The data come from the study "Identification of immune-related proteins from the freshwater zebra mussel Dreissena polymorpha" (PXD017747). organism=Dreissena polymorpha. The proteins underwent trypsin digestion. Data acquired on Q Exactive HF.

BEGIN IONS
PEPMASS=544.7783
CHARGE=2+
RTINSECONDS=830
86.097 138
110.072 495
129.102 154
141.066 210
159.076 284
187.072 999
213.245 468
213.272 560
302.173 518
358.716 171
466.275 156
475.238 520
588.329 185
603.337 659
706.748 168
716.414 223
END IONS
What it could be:
- GEADIHYRK, probability 98%
Molecular formula: C47H73N15O15 | Precursor error: +0.9 ppm | Backbone bonds with an ion: 4 of 8 | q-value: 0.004 | Observed mass: 1087.542 Da
Explained peaks: 86.097: imm(L/I), 110.072: imm(H), 129.102: y1-H2O, 159.076: a2, 187.072: b2, 302.173: y4^2, 358.716: y5^2, 466.275: y3, 603.337: y4, 716.414: y5